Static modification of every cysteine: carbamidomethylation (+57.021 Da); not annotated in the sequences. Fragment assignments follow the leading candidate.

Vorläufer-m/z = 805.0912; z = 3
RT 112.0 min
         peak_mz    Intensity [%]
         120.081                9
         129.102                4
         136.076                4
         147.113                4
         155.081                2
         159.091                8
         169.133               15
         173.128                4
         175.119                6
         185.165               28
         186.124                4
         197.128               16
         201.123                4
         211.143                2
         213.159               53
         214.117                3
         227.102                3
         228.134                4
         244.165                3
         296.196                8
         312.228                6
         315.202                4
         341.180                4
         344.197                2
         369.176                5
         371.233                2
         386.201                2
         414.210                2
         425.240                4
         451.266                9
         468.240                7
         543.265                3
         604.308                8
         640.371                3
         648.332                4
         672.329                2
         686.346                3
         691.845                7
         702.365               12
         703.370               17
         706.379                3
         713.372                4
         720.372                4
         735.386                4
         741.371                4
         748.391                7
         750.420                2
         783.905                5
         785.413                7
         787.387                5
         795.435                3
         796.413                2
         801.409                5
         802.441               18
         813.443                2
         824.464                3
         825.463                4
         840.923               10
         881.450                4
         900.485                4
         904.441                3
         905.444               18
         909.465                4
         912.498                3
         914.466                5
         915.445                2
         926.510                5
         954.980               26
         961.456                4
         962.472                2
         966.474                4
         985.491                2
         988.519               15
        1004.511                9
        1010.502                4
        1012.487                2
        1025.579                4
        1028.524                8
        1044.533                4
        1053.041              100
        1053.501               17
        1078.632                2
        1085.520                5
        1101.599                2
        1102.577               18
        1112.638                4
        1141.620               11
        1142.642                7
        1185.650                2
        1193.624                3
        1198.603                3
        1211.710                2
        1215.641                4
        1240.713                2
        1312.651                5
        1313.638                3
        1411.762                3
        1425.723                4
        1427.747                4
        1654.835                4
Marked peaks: 159.091 (imm W) | 175.119 (y1) | 371.233 (a3) | 543.265 (b10++) | 604.308 (y5) | 686.346 (b6) | 703.370 (y6) | 713.372 (b13++) | 785.413 (b7) | 802.441 (y7) | 914.466 (b8) | 988.519 (y8) | 1010.502 (b9-H2O) | 1085.520 (b10) | 1101.599 (y9) | 1198.603 (b11) | 1215.641 (y10) | 1312.651 (b12) | 1425.723 (b13)
Proposed peptide: IREDATVENGLNIWVVSDNLR
Confidence in the match: 99%
Molecular formula: C104H169N31O35
Precursor error: +5.0 ppm
Share of listed intensity explained: 17%
Observed mass: 2412.252 Da
Order not shown by the fragments: I1-T6, N9-G10, S17-L20

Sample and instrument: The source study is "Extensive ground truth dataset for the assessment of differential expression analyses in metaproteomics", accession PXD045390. The protease used was trypsin. Instrument used: Orbitrap Exploris 480. Fragmentation used: HCD.